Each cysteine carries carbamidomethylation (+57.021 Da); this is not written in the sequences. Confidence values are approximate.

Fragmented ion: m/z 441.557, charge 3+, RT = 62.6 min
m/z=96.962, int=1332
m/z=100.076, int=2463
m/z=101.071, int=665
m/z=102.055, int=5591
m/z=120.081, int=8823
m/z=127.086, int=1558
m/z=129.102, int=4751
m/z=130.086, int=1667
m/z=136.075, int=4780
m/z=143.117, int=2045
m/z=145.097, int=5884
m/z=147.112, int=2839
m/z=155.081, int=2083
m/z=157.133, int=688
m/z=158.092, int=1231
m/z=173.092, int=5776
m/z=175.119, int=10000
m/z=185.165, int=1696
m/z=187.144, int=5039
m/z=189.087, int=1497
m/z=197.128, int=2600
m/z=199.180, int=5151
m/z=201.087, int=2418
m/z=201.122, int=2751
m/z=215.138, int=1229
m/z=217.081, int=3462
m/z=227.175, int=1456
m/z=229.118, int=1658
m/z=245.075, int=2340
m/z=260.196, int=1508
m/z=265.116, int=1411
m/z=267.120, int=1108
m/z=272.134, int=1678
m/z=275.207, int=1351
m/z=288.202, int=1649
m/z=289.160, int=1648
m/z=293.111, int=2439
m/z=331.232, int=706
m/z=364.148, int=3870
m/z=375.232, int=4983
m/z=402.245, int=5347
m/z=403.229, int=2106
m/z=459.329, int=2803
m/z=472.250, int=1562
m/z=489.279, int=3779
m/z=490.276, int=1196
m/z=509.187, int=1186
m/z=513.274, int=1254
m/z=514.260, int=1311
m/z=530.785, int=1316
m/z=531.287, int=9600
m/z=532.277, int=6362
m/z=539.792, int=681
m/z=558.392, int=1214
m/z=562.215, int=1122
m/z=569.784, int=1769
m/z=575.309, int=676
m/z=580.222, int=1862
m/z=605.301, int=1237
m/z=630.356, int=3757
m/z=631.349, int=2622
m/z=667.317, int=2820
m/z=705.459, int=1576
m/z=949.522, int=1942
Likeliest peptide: SQ[Deamidated]YEALVEINR - 98%
Mods: deamidation on Q2
Bond coverage: 8 of 10
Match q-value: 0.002
From protein: Keratin, type I cuticular Ha4 (KRT34, O76011)
Position in protein: 230-240
Organism: Homo sapiens
Precursor neutral mass: 1321.649 Da
Stretches of unproven order: S1-Q2, Y3-E4
What each peak is:
mz,ion
102.055,imm(E)
136.075,imm(Y)
158.092,y1-NH3
175.119,y1
189.087,a2
217.081,b2
272.134,y2-NH3
289.160,y2
364.148,internal YEA
402.245,y3
509.187,b4
513.274,y4-H2O
514.260,y4-NH3
531.287,y4
562.215,b5-H2O
580.222,b5
630.356,y5

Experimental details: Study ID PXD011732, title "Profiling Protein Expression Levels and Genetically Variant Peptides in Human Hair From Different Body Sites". Organism: Homo sapiens. Enzyme: trypsin. Measured on Q Exactive (HCD).